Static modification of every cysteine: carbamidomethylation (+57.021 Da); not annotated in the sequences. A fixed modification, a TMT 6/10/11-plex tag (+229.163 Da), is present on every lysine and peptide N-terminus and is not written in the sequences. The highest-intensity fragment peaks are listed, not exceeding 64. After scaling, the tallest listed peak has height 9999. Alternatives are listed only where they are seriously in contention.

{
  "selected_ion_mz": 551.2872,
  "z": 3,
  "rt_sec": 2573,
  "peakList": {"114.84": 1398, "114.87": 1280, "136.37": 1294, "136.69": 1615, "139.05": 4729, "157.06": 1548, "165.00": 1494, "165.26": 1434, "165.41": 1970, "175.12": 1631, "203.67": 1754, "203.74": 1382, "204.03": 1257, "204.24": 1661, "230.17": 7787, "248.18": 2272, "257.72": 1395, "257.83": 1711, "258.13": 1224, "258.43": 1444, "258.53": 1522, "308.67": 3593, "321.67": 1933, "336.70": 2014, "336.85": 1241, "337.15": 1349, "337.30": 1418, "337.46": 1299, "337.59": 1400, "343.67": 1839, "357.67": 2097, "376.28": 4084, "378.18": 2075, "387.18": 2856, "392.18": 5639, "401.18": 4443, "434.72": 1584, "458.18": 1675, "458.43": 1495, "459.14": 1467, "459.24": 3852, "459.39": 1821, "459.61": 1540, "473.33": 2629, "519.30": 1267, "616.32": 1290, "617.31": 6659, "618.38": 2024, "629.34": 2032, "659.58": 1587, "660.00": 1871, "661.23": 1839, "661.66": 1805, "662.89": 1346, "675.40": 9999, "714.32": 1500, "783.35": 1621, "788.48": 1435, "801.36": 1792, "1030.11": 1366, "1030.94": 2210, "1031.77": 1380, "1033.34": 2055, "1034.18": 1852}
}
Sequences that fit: {"GGDGM[Oxidation]NSIGGGQK": "90%"}
Mods: oxidation on M5
Formula: C61[13C]8H116N18[15N]2O24S
Error: -0.2 ppm
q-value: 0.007
Protein match: Procollagen-lysine,2-oxoglutarate 5-dioxygenase 2 (Plod2, Q9R0B9)
Taxon: Mus musculus
Order not shown by the fragments: G1-D3, G4-S7, G10-Q12
Labelled peaks: {"376.28": "y_1", "618.38": "y_4", "675.40": "y_5", "788.48": "y_6", "459.24": "b_3", "230.17": "whole tag"}

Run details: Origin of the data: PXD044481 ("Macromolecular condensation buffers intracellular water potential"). Sample origin: Mus musculus. Recorded for this sample: material: primary lung fibroblasts; tmt channels: control, hypoosmotic, hyperosmotic, low temperature, high temperature (duplicates) mixed in one run. Proteins were digested with trypsin. Recorded with HCD fragmentation (instrument: Q Exactive).